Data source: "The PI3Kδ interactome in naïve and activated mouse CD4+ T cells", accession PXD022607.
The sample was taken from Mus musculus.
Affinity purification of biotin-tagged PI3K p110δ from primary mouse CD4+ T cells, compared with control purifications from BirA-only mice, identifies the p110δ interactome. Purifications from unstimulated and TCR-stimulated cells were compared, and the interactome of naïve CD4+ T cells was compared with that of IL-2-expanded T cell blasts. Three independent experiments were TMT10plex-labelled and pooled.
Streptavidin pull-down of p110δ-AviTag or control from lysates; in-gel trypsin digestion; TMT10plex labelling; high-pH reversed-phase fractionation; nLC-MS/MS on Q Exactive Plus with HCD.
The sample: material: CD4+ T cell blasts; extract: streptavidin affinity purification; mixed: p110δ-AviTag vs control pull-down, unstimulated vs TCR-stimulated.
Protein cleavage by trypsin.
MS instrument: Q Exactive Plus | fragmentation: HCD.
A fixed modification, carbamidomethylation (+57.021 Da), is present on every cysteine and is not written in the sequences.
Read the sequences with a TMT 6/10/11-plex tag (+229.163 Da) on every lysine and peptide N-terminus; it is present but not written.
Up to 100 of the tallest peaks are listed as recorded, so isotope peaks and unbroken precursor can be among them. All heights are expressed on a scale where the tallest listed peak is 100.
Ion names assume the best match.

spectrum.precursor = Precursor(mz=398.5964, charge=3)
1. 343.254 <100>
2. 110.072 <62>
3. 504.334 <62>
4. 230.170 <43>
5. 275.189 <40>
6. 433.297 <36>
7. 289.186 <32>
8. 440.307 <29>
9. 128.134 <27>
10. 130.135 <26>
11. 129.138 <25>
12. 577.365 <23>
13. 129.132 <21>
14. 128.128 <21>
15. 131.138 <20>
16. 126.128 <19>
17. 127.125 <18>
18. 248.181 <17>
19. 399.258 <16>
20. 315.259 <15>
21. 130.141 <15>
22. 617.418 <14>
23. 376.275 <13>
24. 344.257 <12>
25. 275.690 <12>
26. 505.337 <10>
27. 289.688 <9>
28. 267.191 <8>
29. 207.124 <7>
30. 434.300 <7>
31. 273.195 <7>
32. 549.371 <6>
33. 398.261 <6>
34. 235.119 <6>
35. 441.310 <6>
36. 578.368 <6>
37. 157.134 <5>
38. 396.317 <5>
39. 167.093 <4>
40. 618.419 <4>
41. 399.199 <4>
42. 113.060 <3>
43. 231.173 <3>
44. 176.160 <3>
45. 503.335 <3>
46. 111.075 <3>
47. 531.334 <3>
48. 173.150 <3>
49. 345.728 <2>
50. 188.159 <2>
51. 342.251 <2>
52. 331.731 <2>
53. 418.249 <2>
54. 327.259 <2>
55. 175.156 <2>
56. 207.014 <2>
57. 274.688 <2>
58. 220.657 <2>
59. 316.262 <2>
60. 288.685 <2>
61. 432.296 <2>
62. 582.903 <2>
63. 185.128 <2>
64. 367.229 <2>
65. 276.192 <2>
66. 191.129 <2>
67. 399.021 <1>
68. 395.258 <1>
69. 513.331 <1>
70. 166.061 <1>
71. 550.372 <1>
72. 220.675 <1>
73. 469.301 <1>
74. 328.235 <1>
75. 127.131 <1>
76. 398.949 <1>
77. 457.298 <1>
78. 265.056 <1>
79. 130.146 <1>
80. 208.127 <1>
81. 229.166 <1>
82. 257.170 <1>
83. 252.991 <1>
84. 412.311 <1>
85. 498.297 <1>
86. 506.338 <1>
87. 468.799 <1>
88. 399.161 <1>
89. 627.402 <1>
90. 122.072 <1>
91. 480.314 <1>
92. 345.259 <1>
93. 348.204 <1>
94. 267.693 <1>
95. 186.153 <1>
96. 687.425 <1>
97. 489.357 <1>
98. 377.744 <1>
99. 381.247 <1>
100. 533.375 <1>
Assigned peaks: 376.28 y1 | 433.30 y2 | 504.33 y3 | 617.42 y4 | 377.74 y5++ | 343.25 b1 | 440.31 b2 | 577.37 b3 | 289.19 b3++ | 345.73 b4++ | 381.25 b5++ | 315.26 a1 | 412.31 a2 | 549.37 a3 | 157.13 internal LA-CO | 185.13 internal LA | 207.12 internal PH-CO | 235.12 internal PH | 348.20 internal PHL | 110.07 imm H | 230.17 tag ion | 126.13 reporter | 127.13 reporter | 127.13 reporter | 128.13 reporter | 128.13 reporter | 129.13 reporter | 129.14 reporter | 130.14 reporter | 130.14 reporter | 130.15 reporter | 131.14 reporter | 111.08 imm H isotope | 208.13 internal PH-CO isotope | 231.17 tag ion isotope | 289.69 b3++ isotope | 316.26 a1 isotope | 344.26 b1 isotope | 345.26 b1 2nd isotope | 434.30 y2 isotope | 441.31 b2 isotope | 505.34 y3 isotope | 506.34 y3 2nd isotope | 550.37 a3 isotope | 578.37 b3 isotope | 618.42 y4 isotope
First choice: IPHLAGK [confident, 99%]
Mods: only the fixed ones
Chemical formula: C50[13C]8H98N12[15N]2O12
Monoisotopic mass: 1192.7698 Da
Mass error: -2.0 ppm
Intensity explained: 80%
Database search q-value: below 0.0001
Protein: Stromal interaction molecule 1 (Stim1, P70302)
Residues: 644-650
Neutral mass: 1192.767 Da